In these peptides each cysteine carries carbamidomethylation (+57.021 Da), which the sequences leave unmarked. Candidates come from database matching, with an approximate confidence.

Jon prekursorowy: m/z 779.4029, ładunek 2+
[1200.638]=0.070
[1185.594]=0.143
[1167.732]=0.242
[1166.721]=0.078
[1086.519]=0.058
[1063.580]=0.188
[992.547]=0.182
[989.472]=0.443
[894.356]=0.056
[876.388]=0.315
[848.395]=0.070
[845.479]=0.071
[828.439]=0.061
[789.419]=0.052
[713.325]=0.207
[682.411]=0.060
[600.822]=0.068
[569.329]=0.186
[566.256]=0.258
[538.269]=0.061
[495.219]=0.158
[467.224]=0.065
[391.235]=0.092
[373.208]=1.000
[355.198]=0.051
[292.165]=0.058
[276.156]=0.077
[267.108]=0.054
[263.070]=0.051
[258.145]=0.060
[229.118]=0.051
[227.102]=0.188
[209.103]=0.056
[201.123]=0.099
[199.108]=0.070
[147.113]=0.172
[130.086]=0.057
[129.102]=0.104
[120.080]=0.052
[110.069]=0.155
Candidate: DLEHAFYLPVPEK (99%)
Modifications: none
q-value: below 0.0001
From protein: RTT106 protein (rtt106, A0A8S9A1S6)
Organism: Sordaria macrospora
Identified fragments: {"immonium H": 110.07, "immonium F": 120.08, "y1-H2O": 129.10, "y1-NH3": 130.09, "y1": 147.11, "internal PE-CO": 199.11, "a2": 201.12, "internal HA": 209.10, "internal PE": 227.10, "b2": 229.12, "y2-H2O": 258.15, "internal EH": 267.11, "y2": 276.16, "y3-H2O": 355.20, "y3": 373.21, "a4": 467.22, "b4": 495.22, "b5": 566.26, "y5": 569.33, "y10 2+": 600.82, "y6": 682.41, "b6": 713.33, "y7": 845.48, "a7": 848.40, "b7": 876.39, "b8": 989.47, "y8": 992.55, "y9": 1063.58, "b9": 1086.52, "b10": 1185.59, "y10": 1200.64}

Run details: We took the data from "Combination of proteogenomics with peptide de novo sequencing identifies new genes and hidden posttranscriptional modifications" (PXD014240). The biological source of the sample is Sordaria macrospora. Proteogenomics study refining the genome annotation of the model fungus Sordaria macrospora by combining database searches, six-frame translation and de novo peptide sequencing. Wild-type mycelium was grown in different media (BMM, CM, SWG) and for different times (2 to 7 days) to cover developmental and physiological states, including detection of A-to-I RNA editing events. Peptides were generated by digestion with trypsin.